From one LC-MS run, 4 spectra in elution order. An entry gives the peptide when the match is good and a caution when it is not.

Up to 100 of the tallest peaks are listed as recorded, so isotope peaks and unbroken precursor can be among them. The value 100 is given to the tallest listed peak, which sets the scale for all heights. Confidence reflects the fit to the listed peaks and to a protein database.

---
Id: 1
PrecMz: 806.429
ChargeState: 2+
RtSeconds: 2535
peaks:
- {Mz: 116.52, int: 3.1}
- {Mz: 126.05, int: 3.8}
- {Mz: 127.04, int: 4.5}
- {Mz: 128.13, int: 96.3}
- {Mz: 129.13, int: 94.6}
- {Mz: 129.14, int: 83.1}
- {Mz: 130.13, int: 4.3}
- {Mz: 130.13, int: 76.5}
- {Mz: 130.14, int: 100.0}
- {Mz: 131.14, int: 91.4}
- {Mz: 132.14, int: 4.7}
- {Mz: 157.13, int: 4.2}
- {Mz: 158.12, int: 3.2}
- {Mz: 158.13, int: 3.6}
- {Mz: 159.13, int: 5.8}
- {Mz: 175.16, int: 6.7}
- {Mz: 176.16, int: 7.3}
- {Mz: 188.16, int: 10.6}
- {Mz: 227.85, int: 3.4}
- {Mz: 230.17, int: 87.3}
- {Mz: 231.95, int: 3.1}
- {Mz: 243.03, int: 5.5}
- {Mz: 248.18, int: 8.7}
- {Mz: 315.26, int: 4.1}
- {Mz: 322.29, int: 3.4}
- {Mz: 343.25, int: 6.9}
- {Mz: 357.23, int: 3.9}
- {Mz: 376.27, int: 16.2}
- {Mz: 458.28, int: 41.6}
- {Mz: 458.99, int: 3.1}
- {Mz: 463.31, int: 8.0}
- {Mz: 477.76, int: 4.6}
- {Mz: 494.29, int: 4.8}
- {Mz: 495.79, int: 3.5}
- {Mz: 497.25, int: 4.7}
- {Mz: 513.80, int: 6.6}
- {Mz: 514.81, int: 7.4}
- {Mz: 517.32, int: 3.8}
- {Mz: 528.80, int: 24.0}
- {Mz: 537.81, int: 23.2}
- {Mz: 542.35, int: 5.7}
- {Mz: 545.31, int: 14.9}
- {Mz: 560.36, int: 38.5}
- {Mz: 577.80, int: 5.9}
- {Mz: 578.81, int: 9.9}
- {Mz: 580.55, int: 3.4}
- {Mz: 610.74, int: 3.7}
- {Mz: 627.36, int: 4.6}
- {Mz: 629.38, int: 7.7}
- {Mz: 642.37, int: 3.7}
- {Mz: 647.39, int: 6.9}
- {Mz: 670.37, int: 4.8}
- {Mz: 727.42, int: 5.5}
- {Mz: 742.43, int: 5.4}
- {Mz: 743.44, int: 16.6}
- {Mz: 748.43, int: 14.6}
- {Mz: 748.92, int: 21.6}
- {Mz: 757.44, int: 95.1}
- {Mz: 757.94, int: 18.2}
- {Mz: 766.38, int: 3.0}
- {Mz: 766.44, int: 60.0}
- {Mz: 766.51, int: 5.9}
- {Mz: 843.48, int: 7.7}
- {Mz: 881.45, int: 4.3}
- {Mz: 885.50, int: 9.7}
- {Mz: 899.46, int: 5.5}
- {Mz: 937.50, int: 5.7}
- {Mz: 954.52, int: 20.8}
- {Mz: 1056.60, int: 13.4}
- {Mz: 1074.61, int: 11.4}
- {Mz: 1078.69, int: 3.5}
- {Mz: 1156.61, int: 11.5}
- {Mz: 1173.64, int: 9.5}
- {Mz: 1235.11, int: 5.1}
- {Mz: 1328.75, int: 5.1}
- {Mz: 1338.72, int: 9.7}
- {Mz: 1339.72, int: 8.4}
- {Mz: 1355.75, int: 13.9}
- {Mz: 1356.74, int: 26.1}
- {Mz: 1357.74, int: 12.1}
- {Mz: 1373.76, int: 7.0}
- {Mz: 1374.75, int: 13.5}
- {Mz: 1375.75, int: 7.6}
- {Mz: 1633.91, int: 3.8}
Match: [+229.1629]-LDSPSRS[+79.9663]PSK[+229.1629], 95%
Modifications: a TMT 6/10/11-plex tag on the N-terminus, phosphorylation on S7 and a TMT 6/10/11-plex tag on K10; Intensity explained: 67%; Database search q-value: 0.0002; Source protein: Phospholipid transfer protein C2CD2L (C2CD2L, O14523); Residues: 462-471
Peak assignments: 130.14 = tag reporter; 128.13 = tag reporter; 757.44 = p-H3PO4(2+); 129.13 = tag reporter; 131.14 = tag reporter; 230.17 = whole tag; 129.14 = tag reporter; 130.13 = tag reporter; 458.28 = b2; 560.36 = y3; 528.80 = y8-H3PO4(2+); 954.52 = b7-H3PO4; 757.94 = p-H3PO4(2+) isotope; 376.27 = y1; 545.31 = b3; 1056.60 = y8-H3PO4; 885.50 = b6; 463.31 = y2; 629.38 = y4-H3PO4; 343.25 = b1; 542.35 = y3-H2O; 132.14 = tag reporter isotope; 477.76 = b7-H3PO4(2+); 130.13 = tag reporter; 315.26 = a1; 517.32 = a3; 642.37 = b4

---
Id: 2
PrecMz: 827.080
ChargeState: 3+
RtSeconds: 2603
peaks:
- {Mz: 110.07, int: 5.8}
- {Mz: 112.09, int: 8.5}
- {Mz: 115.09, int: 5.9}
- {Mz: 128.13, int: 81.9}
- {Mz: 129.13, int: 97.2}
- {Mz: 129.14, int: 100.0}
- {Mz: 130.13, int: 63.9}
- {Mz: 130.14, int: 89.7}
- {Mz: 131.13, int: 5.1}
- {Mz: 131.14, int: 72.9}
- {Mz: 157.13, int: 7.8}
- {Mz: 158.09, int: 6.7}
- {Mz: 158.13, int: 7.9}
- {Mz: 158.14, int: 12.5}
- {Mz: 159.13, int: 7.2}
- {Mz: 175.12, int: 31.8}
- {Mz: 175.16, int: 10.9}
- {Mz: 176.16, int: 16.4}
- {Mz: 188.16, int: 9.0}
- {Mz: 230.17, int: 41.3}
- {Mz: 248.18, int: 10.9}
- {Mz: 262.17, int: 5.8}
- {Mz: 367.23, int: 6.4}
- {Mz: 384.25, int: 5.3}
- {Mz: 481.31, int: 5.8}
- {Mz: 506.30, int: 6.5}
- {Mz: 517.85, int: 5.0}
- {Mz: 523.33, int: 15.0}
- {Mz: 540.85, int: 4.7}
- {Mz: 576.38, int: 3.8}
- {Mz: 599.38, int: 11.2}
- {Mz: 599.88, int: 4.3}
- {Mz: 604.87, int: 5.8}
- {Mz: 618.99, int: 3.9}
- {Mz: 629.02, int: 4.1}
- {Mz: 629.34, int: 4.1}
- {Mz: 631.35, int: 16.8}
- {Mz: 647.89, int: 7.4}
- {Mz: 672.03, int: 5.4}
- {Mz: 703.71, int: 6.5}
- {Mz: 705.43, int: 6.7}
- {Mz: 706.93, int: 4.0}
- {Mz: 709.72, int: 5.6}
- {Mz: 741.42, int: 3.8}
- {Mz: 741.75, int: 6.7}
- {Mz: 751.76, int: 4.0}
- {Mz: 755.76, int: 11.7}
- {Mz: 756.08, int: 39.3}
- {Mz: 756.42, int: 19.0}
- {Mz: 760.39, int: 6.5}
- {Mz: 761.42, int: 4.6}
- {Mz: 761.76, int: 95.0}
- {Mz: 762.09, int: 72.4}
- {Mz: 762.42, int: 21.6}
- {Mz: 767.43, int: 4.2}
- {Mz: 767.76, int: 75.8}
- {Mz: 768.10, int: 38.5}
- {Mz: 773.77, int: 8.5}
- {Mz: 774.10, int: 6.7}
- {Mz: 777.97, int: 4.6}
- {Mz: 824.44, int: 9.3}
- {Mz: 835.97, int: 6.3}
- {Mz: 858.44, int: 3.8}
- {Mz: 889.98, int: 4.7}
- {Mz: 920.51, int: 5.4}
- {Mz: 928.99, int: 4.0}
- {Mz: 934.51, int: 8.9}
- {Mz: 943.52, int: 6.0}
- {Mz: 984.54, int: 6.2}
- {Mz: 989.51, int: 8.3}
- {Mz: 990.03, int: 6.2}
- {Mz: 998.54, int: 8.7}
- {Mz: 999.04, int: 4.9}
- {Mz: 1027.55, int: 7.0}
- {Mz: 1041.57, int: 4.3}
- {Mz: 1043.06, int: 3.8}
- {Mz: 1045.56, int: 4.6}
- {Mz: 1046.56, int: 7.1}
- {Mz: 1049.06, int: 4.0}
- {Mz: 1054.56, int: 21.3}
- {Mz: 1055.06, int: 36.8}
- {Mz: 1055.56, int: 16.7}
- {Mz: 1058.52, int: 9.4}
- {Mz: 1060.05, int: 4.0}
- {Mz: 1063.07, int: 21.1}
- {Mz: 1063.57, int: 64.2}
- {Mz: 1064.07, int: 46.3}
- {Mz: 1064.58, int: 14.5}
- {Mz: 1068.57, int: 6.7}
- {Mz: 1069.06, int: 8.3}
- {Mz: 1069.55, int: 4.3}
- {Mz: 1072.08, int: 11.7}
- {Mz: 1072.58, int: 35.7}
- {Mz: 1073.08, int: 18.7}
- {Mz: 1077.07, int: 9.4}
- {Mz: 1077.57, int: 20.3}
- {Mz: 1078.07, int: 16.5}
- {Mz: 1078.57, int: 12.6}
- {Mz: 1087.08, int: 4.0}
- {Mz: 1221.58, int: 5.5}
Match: [+229.1629]-HRIS[+79.9663]K[+229.1629]YS[+79.9663]QTESQQIR, 75% or [+229.1629]-HRIS[+79.9663]K[+229.1629]YSQT[+79.9663]ESQQIR, 5% or [+229.1629]-HRISK[+229.1629]Y[+79.9663]S[+79.9663]QTESQQIR, 5%
The peaks do not settle the modification site.
Source protein: Polyamine-transporting ATPase 13A3 (ATP13A3, Q9H7F0); Residues: 124-138
Peak assignments (best match): 129.14 = tag reporter; 129.13 = tag reporter; 130.14 = tag reporter; 128.13 = tag reporter; 131.14 = tag reporter; 130.13 = tag reporter; 230.17 = whole tag; 175.12 = y1; 631.35 = y5; 523.33 = b2; 1058.52 = y9-H3PO4; 112.09 = R-NH3 immonium; 989.51 = y8; 158.09 = y1-NH3; 705.43 = b4-H3PO4; 760.39 = y6; 506.30 = b2-NH3; 367.23 = b1; 110.07 = H immonium; 262.17 = b2(2+); 1221.58 = y10-H3PO4; 131.13 = tag reporter

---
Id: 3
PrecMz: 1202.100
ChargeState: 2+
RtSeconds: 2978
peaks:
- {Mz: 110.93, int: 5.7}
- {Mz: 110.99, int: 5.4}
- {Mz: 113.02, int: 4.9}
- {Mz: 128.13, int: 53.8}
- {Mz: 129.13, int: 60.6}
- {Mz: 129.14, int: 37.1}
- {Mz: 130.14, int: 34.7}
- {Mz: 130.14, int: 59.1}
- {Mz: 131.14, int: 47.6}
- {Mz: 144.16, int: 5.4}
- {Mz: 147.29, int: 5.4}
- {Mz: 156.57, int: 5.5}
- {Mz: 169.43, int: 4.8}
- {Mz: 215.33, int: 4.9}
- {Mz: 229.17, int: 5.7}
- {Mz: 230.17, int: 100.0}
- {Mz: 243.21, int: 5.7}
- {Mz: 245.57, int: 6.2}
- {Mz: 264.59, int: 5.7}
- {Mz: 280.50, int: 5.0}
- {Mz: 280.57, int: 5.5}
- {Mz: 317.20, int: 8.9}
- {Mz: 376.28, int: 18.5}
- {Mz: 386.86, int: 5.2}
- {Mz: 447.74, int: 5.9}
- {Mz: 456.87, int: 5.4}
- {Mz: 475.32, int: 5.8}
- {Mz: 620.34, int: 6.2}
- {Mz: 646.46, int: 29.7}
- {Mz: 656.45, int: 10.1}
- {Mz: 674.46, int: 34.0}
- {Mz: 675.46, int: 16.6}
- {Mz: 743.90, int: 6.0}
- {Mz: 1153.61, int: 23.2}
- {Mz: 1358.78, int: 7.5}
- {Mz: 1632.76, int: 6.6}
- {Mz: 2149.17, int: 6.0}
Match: [+229.1629]-SK[+229.1629]PPPTYES[+79.9663]EEEDK[+229.1629], 70% or [+229.1629]-SK[+229.1629]PPPTY[+79.9663]ESEEEDK[+229.1629], 10% or [+229.1629]-SK[+229.1629]PPPT[+79.9663]YESEEEDK[+229.1629], 5%
The peaks do not settle the modification site.
Source protein: Bromodomain-containing protein 4 (BRD4, O60885); Residues: 593-606
Peak assignments (best match): 230.17 = whole tag; 129.13 = tag reporter; 130.14 = tag reporter; 128.13 = tag reporter; 131.14 = tag reporter; 129.14 = tag reporter; 130.14 = tag reporter; 674.46 = b2; 646.46 = a2; 376.28 = y1; 675.46 = b2 isotope; 656.45 = b2-H2O; 317.20 = b1; 1358.78 = b8; 620.34 = y3

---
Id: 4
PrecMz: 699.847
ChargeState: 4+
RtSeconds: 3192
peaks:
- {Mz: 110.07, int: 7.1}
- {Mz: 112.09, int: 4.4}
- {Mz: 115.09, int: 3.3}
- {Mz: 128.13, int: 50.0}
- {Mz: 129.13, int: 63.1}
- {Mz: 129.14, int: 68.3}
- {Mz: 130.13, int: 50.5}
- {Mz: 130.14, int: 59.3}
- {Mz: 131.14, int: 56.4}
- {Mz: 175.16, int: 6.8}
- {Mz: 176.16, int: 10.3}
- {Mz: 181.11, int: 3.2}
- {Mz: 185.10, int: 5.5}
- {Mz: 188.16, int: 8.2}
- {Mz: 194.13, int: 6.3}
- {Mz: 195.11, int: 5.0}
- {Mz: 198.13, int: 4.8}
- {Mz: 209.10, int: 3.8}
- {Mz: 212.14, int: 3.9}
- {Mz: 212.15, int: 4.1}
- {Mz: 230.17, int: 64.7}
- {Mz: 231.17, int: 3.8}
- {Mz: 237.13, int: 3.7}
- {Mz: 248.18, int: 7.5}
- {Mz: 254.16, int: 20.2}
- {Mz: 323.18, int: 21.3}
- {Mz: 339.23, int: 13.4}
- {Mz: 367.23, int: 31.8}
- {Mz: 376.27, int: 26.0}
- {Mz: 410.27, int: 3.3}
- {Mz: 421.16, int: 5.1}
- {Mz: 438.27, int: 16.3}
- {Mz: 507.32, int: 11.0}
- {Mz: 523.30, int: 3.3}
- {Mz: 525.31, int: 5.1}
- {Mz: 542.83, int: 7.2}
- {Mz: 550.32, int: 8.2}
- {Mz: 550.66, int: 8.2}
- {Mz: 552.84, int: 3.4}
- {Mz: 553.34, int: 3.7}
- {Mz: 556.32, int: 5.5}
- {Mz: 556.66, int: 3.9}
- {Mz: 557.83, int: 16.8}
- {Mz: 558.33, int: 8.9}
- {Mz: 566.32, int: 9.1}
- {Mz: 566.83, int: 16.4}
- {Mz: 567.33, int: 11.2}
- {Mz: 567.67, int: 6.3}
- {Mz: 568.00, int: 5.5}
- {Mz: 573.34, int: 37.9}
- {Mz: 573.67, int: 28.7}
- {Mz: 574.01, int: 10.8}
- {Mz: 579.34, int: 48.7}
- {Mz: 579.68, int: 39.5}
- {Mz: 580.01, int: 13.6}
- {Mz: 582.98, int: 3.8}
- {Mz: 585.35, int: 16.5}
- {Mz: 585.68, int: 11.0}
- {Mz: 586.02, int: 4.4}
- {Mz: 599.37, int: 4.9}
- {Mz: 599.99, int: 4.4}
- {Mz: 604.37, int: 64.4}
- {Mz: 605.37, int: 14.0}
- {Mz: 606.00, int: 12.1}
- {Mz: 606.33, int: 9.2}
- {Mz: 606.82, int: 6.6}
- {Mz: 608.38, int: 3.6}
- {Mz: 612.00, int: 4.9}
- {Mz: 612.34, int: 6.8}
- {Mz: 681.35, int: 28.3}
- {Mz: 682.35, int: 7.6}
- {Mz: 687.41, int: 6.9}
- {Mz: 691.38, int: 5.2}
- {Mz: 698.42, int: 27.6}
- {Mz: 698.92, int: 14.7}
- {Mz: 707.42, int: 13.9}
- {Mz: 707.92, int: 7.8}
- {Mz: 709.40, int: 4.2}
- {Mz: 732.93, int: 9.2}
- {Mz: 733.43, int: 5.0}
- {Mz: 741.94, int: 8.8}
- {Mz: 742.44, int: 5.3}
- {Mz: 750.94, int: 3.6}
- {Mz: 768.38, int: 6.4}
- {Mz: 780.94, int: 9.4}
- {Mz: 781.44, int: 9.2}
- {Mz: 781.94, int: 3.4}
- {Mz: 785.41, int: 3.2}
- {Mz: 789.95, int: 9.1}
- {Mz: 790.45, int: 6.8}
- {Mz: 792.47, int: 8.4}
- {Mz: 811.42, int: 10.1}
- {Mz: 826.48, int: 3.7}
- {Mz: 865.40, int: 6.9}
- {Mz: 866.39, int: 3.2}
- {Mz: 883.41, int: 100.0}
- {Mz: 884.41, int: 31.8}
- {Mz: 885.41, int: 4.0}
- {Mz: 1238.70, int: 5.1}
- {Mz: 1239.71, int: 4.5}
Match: [+229.1629]-HAQDSDPRS[+79.9663]PTLGIART[+79.9663]PMK[+229.1629], 60% or [+229.1629]-HAQDSDPRS[+79.9663]PT[+79.9663]LGIARTPMK[+229.1629], 20% or [+229.1629]-HAQDSDPRSPT[+79.9663]LGIART[+79.9663]PMK[+229.1629], 15%
The peaks do not settle the modification site.
Source protein: Cell division cycle-associated protein 3 (CDCA3, Q99618); Residues: 60-79
Peak assignments (best match): 883.41 = b6; 129.14 = tag reporter; 230.17 = whole tag; 604.37 = y3; 129.13 = tag reporter; 130.14 = tag reporter; 131.14 = tag reporter; 130.13 = tag reporter; 128.13 = tag reporter; 884.41 = b6 isotope; 367.23 = b1; 681.35 = b4; 376.27 = y1; 254.16 = y2(2+); 438.27 = b2; 605.37 = y3 isotope; 339.23 = a1; 507.32 = y2; 566.32 = b3; 682.35 = b4 isotope; 542.83 = y8-H3PO4(2+); 110.07 = H immonium; 687.41 = y4-H3PO4; 865.40 = b6-H2O; 768.38 = b5; 421.16 = PRS[+79.9663] internal; 599.37 = y9-H3PO4(2+); 112.09 = R-NH3 immonium; 885.41 = b6 2nd isotope; 231.17 = whole tag isotope; 553.34 = PTLGIA internal; 410.27 = a2; 866.39 = b6-H2O isotope

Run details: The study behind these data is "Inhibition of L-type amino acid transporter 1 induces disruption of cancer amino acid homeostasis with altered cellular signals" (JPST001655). organism=Homo sapiens. Phosphoproteomics of three human biliary tract cancer cell lines treated briefly with the LAT1 inhibitor JPH203 versus untreated controls. Cells were treated for 15 or 30 minutes to find immediate phosphorylation signaling changes. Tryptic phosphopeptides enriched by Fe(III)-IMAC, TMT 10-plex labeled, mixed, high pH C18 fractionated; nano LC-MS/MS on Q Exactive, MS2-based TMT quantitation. Sample details: material: biliary tract cancer cells; strain: KKU-100; time: 30 min; extract: Fe(III)-IMAC phosphopeptide enrichment. Protein cleavage by trypsin. Recorded on Q Exactive.